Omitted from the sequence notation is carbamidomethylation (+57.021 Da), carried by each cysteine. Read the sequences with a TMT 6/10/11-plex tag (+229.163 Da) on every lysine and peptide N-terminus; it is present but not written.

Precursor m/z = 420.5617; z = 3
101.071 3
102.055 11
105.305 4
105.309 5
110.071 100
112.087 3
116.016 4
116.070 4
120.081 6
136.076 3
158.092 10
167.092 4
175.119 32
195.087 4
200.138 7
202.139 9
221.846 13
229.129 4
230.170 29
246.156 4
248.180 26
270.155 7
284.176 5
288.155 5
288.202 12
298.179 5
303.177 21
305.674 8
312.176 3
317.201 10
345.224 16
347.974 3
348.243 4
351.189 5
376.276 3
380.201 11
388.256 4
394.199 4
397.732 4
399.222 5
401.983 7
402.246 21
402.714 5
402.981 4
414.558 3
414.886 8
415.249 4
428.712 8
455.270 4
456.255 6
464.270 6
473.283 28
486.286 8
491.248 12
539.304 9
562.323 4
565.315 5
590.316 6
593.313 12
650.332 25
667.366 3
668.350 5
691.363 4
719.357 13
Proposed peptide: SFEGHQVAR
Est. probability: 99%
Modifications: only the fixed ones; Formula: C52[13C]4H87N16[15N]O16; Precursor error: +0.9 ppm; Bonds covered: 8 of 8; Measured neutral mass: 1258.663 Da; Specificity: one end was not made by the enzyme
Annotated peaks: 101.071 imm(Q) | 102.055 imm(E) | 110.071 imm(H) | 112.087 imm(R-NH3) | 120.081 imm(F) | 158.092 y1-NH3 | 167.092 GH-CO internal | 175.119 y1 | 195.087 GH internal | 229.129 y2-NH3 | 230.170 tag ion | 246.156 y2 | 305.674 y5++ | 317.201 b1 | 345.224 y3 | 394.199 b5++ | 414.558 precursor-H2O+++ | 414.886 precursor-NH3+++ | 455.270 y4-H2O | 456.255 y4-NH3 | 464.270 b2 | 473.283 y4 | 565.315 a3 | 593.313 b3 | 650.332 b4 | 667.366 y6

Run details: The material is from Oceanidesulfovibrio marinus. Recorded for this sample: run type: fraction series; strain: CS1; material: cells. The digest was prepared with trypsin. Fragment spectra were generated by HCD and measured on Q Exactive Plus.